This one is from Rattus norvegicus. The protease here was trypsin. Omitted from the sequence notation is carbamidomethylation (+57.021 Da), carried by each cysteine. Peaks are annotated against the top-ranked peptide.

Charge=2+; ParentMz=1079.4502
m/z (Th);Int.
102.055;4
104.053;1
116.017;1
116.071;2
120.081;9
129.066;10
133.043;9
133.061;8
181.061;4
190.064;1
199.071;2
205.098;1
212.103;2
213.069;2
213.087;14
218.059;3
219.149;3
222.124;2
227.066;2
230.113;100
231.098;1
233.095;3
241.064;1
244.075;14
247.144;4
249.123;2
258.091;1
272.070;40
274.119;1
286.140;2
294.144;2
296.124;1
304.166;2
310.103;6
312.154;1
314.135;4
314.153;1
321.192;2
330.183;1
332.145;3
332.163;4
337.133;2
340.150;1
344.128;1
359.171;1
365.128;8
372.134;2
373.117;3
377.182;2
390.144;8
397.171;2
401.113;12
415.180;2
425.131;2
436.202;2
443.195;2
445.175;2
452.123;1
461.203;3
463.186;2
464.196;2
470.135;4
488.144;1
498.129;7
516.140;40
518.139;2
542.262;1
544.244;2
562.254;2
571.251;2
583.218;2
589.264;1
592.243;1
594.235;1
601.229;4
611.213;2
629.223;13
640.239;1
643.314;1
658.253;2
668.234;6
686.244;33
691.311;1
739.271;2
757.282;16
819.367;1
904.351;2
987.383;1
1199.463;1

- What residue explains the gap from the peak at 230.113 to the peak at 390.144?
  Between the peaks lies a gap of 160.031, matching cysteine (C) with carbamidomethylation, for which the residue mass is 160.031.

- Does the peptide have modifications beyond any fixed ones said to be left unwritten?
  Yes, this peptide carries cyclisation to pyroglutamate on the N-terminus.

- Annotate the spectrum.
  133.06 is y1 +N, 230.11 is y2 +P, 390.14 is y3 +C, 594.24 is y5 +FG, 272.07 is b2 +(-17.03)-QC, 401.11 is b3 +E, 516.14 is b4 +D, 629.22 is b5 +L, 686.24 is b6 +G, 757.28 is b7 +A, 904.35 is b8 +F, 212.10 is y2-H2O, 213.09 is y2-NH3, 372.13 is y3-H2O, 498.13 is b4-H2O, 611.21 is b5-H2O, 668.23 is b6-H2O, 739.27 is b7-H2O, 987.38 is b9-H2O, 244.08 is a2, 373.12 is a3, 488.14 is a4, 601.23 is a5, 658.25 is a6, 129.07 is int GA, 190.06 is int GC-CO, 205.10 is int FG, 218.06 is int GC, 219.15 is int VF-CO, 231.10 is int TE, 233.10 is int TM, 247.14 is int VF, 249.12 is int FT, 258.09 is int CP, 286.14 is int DLG, 304.17 is int VFG, 314.14 is int TET-H2O, 314.15 is int TMV-H2O, 330.18 is int MVV, 332.15 is int TET, 332.16 is int TMV, 365.13 is int FGC, 377.18 is int GAFT, 415.18 is int EDLG, 461.20 is int ETMV, 463.19 is int TETM, 464.20 is int VFGC, 102.06 is imm(E), 104.05 is imm(M), 120.08 is imm(F), 133.04 is imm(C(cam))

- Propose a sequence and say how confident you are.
  (-17.03)-QCEDLGAFTETMVVFGCPN
Reliability: firm, 99%

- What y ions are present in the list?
  y1, y2, y3 and y5.

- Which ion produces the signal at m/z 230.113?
  m/z 230.113 represents y2, namely the last 2 residues (PN), charge 1+.